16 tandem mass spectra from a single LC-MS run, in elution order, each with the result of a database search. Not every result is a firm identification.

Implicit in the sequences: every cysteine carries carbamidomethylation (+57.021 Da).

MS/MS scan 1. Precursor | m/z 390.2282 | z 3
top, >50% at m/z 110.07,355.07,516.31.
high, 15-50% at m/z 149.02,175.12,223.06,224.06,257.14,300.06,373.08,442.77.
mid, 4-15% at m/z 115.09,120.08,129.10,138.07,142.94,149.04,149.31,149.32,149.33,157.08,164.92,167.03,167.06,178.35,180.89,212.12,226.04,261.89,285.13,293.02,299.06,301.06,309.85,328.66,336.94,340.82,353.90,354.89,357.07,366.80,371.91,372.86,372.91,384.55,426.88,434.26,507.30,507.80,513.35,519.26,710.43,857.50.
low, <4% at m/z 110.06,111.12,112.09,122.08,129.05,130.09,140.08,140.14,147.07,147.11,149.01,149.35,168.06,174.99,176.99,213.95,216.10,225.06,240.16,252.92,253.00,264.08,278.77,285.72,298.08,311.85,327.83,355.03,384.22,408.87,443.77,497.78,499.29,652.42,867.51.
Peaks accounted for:
- 175.12: y1
- 513.35: y4
- 442.77: y7++
- 516.31: y8++
- 285.13: b2
- 328.66: b5++
- 497.78: b8++
- 652.42: y5-NH3
- 867.51: y7-NH3
- 434.26: y7-NH3++
- 507.30: y8-H2O++
- 507.80: y8-NH3++
- 257.14: a2
- 384.22: parent-H2O+++
- 384.55: parent-NH3+++
- 110.07: H immonium
- 112.09: R-NH3 immonium
- 120.08: F immonium
Interpretation: HFSQRPIKR - 45%; or other - 55%

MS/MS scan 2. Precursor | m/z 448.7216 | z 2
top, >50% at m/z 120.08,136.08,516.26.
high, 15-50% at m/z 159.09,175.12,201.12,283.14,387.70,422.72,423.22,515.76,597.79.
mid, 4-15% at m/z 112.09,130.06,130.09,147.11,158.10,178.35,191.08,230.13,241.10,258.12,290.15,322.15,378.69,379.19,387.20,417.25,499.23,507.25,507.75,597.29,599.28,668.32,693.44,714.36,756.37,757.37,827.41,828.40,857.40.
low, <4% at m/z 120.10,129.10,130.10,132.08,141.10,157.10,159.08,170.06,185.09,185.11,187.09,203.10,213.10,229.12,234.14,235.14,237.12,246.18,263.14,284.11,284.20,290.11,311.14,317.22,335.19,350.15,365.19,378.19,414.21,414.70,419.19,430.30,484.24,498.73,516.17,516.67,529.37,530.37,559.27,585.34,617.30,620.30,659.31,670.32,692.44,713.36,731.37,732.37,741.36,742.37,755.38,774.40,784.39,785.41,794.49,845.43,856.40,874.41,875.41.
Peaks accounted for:
- 147.11: y1
- 234.14: y2
- 335.19: y3
- 597.29: y5
- 668.32: y6
- 229.12: b2
- 129.10: y1-H2O
- 130.09: y1-NH3
- 290.15: y5-H2O++
- 201.12: a2
- 120.08: F immonium
Interpretation: DIADFTSK - 55%; or other - 45%
Likely co-fragmented peptide: TTYVLAVK, charge 2, m/z 447.77; its peaks: b2 203.10, y2 246.18, y3 317.22, y4 430.30, y5 529.37, y6 692.44

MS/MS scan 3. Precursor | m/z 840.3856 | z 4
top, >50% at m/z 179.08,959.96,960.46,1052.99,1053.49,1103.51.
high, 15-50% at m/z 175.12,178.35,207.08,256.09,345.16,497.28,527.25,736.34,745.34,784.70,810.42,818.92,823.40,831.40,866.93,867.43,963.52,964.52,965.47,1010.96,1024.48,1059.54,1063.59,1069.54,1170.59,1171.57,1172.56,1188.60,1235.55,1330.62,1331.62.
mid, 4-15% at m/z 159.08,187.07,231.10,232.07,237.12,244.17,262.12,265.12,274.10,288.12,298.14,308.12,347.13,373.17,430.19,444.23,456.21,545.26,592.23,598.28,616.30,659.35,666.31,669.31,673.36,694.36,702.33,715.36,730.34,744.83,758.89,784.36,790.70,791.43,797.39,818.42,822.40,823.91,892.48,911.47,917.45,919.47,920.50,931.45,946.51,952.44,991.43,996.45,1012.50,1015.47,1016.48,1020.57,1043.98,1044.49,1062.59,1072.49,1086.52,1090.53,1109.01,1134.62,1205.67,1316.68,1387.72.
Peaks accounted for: nothing assigned
Interpretation: no confident match

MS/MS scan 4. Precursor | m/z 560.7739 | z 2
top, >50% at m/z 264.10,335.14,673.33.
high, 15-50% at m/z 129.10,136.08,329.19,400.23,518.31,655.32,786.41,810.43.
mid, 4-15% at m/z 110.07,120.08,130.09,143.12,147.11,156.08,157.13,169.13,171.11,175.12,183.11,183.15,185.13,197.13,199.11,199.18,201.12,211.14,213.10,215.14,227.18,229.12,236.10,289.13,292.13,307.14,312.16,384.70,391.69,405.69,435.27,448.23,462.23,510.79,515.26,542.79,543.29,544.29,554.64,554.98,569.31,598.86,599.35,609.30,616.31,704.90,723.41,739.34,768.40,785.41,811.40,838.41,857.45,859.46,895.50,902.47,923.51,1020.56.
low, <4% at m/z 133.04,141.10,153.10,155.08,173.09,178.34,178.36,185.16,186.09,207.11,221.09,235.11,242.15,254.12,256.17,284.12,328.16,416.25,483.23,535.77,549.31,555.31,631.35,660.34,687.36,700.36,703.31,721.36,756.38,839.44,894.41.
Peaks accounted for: nothing assigned
Interpretation: none found

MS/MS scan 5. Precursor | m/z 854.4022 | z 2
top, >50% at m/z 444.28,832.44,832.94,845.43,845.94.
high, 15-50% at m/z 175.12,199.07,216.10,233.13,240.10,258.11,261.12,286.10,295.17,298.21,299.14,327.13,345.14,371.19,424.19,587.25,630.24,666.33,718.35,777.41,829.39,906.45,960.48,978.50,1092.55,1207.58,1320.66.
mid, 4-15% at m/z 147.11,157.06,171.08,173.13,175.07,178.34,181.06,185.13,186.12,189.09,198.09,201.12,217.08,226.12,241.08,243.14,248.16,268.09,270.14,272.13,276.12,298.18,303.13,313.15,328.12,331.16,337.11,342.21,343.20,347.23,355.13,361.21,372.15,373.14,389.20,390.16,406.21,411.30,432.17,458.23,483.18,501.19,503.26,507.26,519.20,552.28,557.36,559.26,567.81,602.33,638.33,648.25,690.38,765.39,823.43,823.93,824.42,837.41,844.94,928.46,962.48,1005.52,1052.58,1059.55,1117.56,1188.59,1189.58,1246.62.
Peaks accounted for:
- 147.11: y1
- 1092.55: y9
- 1207.58: y10
- 217.08: b2
- 345.14: b3
- 186.12: y2-H2O
- 1189.58: y10-H2O
- 199.07: b2-H2O
- 327.13: b3-H2O
- 328.12: b3-NH3
- 189.09: a2
Interpretation: TDQGVDWMKTNIDGK - 45%; or other - 55%

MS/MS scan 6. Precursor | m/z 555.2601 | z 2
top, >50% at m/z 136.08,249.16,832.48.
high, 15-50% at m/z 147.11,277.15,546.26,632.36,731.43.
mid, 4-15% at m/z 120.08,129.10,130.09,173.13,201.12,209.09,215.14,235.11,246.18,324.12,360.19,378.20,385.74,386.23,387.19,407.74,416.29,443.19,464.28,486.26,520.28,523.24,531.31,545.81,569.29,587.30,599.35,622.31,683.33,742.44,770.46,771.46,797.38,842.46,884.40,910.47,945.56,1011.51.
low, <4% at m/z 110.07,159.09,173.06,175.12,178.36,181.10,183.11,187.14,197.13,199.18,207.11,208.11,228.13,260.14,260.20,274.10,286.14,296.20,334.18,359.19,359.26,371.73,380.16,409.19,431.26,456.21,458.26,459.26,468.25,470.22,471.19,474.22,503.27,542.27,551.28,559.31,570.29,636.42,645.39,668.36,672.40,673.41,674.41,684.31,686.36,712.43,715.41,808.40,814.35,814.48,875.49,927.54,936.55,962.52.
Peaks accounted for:
- 147.11: y1
- 409.19: y3
- 523.24: y4
- 622.31: y5
- 884.40: y7
- 129.10: y1-H2O
- 130.09: y1-NH3
- 208.11: b2-H2O
- 209.09: b2-NH3
- 324.12: b3-NH3
- 471.19: b4-NH3
- 814.35: b7-H2O
- 546.26: parent-H2O++
- 120.08: F immonium
Interpretation: QPDFVNMMK - 90%
Likely co-fragmented peptide: YLTVTDGLVK, charge 2, m/z 554.82; its peaks: y2 246.18, b2 277.15, y3 359.26, b3 378.20, y4 416.29, y5 531.31, y6 632.36, y7 731.43, y8 832.48, y9 945.56, b9 962.52

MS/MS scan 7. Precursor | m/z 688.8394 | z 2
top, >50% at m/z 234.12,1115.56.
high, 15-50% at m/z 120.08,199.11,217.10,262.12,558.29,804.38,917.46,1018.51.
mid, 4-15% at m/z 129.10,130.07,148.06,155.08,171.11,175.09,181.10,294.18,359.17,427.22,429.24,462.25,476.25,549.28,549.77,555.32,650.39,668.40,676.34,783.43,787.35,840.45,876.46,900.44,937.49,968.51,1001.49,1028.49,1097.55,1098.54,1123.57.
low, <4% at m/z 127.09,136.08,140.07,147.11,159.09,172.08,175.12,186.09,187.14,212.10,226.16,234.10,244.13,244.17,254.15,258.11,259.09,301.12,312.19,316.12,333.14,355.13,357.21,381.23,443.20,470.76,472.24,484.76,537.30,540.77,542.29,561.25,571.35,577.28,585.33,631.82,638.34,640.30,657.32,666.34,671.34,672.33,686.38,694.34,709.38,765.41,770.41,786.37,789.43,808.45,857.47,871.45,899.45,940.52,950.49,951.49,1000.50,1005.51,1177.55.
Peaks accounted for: nothing assigned
Interpretation: no reliable match
Some peaks fit a peptide that may have been co-isolated: EAGDESIVDWTR, charge 2, m/z 689.32; its peaks: y1 175.12, b3 258.11, y3 462.25, y4 577.28, y5 676.34, y6 789.43, y7 876.46, y8 1005.51, y10 1177.55

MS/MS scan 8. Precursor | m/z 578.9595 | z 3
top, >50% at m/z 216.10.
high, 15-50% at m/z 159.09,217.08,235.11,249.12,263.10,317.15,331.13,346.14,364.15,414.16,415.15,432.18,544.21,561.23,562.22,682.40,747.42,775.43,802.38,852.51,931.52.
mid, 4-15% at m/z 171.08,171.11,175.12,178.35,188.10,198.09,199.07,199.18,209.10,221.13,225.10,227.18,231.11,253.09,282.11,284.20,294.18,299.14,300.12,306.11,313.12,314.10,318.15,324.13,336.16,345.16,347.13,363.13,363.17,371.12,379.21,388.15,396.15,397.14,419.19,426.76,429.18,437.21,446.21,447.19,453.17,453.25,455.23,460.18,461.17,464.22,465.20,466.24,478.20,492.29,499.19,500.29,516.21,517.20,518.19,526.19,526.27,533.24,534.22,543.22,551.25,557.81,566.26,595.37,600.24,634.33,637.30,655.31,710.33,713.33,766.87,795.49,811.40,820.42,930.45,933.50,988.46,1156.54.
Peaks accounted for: nothing assigned
Interpretation: no peptide assigned

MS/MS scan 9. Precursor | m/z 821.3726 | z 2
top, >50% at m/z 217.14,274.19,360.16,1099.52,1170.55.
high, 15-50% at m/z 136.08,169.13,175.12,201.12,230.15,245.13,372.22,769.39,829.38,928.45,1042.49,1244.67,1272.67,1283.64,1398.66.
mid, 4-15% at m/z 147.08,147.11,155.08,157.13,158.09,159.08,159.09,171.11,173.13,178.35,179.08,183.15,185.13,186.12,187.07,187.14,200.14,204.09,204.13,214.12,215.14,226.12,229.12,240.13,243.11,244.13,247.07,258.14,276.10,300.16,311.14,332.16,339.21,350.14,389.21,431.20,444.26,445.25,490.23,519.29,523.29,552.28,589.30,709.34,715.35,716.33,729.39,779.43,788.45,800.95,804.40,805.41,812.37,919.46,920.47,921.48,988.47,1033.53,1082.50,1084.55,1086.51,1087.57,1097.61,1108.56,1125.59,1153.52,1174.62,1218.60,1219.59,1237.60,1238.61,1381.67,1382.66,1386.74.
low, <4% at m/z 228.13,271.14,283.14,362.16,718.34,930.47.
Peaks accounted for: nothing assigned
Interpretation: no confident match

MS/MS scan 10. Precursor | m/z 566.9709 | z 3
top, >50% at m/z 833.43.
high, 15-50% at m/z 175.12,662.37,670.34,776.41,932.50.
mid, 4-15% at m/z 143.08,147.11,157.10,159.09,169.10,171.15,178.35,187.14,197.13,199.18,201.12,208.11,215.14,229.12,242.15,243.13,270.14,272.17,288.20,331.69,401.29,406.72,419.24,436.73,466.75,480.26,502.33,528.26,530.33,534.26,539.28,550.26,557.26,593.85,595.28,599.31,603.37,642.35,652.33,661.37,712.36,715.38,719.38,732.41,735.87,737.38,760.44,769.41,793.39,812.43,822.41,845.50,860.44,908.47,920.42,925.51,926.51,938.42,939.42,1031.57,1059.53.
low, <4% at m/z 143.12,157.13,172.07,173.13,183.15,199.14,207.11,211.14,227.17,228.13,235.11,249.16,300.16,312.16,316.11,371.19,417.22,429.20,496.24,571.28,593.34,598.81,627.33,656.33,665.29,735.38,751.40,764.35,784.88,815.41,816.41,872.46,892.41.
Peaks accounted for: nothing assigned
Interpretation: no confident match

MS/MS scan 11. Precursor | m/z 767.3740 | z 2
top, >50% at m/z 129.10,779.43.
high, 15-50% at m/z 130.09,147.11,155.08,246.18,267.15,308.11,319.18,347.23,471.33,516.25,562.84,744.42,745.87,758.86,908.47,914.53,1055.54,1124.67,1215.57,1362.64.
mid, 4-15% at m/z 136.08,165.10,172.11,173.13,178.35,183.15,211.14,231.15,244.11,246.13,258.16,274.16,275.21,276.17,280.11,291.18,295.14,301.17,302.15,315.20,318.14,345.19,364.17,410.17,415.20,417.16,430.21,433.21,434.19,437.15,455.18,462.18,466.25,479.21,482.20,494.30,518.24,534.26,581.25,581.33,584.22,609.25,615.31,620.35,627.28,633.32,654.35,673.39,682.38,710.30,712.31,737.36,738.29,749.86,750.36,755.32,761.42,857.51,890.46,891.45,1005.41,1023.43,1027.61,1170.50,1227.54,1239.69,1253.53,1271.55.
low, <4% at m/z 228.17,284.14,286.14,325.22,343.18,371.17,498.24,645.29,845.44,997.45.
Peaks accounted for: nothing assigned
Interpretation: unknown
Some peaks fit a peptide that may have been co-isolated: FFDPLGLASDPVKK, charge 2, m/z 767.42; its peaks: y1 147.11, y2 275.21, b2 295.14, b3 410.17, y4 471.33, y6 673.39, y7 744.42, y8 857.51, y9 914.53, y10 1027.61, y11 1124.67, y12 1239.69

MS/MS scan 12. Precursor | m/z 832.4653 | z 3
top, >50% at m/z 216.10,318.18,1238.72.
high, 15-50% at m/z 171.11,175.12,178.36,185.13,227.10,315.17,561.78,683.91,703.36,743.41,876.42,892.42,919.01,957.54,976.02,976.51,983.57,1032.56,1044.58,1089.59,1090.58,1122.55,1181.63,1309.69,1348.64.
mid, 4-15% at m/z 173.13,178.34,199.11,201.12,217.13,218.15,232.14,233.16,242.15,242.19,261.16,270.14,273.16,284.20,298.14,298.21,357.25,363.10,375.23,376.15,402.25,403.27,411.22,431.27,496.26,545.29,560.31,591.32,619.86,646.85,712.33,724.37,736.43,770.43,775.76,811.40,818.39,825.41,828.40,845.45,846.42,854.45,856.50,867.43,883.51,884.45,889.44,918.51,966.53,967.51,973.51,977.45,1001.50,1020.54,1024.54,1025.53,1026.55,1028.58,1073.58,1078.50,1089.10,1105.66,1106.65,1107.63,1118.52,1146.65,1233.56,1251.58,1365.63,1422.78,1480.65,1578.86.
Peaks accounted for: nothing assigned
Interpretation: no peptide assigned
Some peaks fit a peptide that may have been co-isolated: GLFIIDKEGVIQHSTINNLGIGR, charge 3, m/z 832.13; its peaks: b2 171.11, y1 175.12, y2 232.14, b3 318.18, y4 402.25, b4 431.27, y7 743.41, y8 856.50, y10 1044.58, y12 1309.69, y13 1422.78

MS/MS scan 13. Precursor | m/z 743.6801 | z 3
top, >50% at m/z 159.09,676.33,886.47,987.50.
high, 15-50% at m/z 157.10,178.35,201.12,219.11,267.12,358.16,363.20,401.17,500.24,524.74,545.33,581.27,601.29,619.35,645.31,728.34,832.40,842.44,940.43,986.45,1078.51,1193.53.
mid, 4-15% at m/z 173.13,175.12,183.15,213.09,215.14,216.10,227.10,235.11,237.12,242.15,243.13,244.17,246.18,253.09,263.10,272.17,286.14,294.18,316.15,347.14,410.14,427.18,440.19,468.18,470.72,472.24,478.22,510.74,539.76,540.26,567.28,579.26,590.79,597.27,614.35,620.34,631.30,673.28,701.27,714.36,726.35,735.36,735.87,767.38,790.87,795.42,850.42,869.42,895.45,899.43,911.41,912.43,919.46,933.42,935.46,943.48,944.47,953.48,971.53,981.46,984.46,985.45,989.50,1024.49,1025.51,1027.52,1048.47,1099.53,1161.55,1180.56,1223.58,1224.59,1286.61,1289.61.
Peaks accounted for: nothing assigned
Interpretation: unidentified

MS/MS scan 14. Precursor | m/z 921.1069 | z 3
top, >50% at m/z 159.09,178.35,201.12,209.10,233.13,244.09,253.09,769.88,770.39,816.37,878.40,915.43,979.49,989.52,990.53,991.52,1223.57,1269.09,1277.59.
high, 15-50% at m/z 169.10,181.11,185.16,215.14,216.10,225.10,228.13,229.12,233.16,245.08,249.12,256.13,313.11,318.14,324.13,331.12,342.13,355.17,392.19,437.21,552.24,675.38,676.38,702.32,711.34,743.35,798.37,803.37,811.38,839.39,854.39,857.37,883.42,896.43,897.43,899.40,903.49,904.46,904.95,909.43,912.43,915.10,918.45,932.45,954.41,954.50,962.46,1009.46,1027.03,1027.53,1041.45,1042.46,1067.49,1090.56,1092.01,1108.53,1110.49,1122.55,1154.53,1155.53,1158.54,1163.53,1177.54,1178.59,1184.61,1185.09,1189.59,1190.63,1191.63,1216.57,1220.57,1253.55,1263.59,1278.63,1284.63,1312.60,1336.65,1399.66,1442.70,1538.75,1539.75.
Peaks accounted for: nothing assigned
Interpretation: no confident match

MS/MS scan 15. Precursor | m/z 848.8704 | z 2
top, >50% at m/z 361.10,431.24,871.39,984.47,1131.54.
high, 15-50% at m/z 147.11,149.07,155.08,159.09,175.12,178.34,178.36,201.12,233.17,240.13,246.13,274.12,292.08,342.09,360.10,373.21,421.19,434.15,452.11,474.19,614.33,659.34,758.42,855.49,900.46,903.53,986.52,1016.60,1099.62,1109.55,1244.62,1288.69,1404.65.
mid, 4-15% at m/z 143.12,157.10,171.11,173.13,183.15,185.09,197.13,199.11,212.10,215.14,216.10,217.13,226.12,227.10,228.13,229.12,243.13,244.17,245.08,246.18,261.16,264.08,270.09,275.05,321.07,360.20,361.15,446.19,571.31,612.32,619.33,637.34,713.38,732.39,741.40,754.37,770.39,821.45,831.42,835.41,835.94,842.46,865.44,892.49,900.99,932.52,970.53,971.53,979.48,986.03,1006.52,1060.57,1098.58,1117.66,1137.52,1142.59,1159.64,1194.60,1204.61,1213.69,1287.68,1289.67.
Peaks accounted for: nothing assigned
Interpretation: no confident match

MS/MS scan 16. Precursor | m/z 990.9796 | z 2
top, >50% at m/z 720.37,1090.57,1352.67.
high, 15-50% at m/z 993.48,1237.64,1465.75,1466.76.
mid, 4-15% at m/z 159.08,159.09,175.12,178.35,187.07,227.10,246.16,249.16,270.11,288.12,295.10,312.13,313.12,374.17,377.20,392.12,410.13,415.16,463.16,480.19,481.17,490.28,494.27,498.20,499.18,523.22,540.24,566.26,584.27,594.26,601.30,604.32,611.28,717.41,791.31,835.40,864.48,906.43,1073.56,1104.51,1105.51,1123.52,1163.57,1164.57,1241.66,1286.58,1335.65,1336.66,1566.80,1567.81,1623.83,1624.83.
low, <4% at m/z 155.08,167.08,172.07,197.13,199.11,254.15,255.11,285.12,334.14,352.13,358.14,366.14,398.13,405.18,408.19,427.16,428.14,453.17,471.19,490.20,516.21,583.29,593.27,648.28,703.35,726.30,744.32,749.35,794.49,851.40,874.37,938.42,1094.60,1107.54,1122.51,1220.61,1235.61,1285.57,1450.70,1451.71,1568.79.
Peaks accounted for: nothing assigned
Interpretation: no confident match
Some peaks fit a peptide that may have been co-isolated: YLGPFSGESPSYLTGEFPGDYGWDTAGLSADPETFAR, charge 4, m/z 990.20; its peaks: y1 175.12, y2 246.16, y4 494.27, y6 720.37, y7 835.40, y8 906.43, b9 938.42, b11 1122.51, y11 1163.57, b12 1285.57, y13 1335.65

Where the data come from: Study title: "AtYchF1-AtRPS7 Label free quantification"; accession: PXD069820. The specimen is from Arabidopsis thaliana. Total protein from 11-day-old whole seedlings, chloroform-methanol precipitation, urea lysis, DTT/iodoacetamide, overnight tryptic digestion, C18 desalting; label-free LC-MS/MS on an Orbitrap Fusion Lumos. Sample conditions: material: whole seedlings; time: 11 days old. Protease for the digest: trypsin. The instrument in this experiment was Orbitrap Fusion Lumos; ions were fragmented by HCD.